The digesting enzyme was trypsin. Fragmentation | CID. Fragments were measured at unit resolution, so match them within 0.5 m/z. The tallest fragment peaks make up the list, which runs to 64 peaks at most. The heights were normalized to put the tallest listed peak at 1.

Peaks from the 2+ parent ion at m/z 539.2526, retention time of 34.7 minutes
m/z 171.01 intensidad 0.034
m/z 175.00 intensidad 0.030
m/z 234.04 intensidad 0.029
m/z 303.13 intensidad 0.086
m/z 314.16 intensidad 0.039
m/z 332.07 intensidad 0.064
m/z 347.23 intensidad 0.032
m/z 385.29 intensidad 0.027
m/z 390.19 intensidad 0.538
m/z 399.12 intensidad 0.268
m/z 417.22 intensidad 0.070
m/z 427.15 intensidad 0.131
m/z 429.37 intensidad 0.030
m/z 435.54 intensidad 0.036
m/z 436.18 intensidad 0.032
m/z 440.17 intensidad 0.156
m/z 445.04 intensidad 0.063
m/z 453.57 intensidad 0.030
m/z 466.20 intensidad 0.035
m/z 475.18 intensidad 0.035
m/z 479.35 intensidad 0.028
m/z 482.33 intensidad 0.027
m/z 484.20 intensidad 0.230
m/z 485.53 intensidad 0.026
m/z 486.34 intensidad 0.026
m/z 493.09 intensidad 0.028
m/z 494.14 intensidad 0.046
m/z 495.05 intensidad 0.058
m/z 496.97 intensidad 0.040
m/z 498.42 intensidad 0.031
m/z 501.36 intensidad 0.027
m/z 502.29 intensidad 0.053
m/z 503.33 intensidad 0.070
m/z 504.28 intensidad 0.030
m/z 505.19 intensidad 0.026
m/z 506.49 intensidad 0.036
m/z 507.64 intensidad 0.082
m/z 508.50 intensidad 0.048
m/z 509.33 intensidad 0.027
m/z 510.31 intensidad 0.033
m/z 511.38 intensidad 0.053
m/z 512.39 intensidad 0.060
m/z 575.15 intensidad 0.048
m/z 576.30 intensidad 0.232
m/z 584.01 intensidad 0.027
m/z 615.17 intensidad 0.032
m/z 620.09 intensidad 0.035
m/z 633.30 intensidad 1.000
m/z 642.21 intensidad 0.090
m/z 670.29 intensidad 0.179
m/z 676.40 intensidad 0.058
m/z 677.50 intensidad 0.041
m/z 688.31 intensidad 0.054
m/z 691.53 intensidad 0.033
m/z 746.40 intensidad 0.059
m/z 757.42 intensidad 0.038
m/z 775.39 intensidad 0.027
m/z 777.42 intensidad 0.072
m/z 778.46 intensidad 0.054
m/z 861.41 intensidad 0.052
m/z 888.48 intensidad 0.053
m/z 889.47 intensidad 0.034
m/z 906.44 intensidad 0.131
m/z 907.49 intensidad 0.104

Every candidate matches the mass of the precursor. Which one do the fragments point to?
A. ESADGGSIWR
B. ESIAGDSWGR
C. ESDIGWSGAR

Option C.

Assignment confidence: near certain, 99%
Peaks accounted for: 303.13 y3 | 390.19 y4 | 576.30 y5 | 633.30 y6 | 746.40 y7 | 861.41 y8 | 332.07 b3 | 502.29 b5 | 688.31 b6 | 775.39 b7 | 314.16 b3-18 | 427.15 b4-18 | 484.20 b5-18 | 670.29 b6-18 | 417.22 a4